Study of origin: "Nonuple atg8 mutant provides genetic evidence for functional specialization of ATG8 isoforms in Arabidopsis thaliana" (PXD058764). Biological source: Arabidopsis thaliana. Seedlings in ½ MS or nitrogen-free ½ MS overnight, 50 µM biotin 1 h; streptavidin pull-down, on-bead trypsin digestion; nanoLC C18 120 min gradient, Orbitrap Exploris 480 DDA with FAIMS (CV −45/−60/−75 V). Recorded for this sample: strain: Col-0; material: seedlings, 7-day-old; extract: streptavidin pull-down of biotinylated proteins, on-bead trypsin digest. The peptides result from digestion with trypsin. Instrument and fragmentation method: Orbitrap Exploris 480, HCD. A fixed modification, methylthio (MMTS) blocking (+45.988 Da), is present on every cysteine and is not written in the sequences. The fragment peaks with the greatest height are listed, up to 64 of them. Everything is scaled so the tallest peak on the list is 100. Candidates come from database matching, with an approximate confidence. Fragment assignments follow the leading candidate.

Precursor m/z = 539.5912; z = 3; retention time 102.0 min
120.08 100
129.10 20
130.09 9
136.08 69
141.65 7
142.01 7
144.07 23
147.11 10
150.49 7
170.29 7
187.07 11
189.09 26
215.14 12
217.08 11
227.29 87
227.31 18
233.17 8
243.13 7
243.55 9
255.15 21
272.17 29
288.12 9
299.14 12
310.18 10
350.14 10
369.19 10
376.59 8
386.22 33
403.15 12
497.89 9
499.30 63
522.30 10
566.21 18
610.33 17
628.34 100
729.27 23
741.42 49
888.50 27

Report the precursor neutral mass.
In daltons, 1615.752, from (m/z − 1.00728) × 3.

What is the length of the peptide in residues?
It contains 13 residues.

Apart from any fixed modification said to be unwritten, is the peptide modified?
No.

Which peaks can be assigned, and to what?
y2 +PR: 272.17
y3 +N: 386.22
y4 +L: 499.30
y5 +E: 628.34
y6 +L: 741.42
y7 +F: 888.50
b2 +DT: 217.08
b4 +GE: 403.15
b5 +Y: 566.21
b6 +Y: 729.27
y2-NH3: 255.15
y3-NH3: 369.19
y5-H2O: 610.33
a2: 189.09
internal GE: 187.07
internal LE-CO: 215.14
internal LE: 243.13
internal TGE: 288.12
internal GEY: 350.14
immonium F: 120.08
immonium Y: 136.08

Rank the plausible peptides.
DTGEYYFLELNPR (confident, 99%)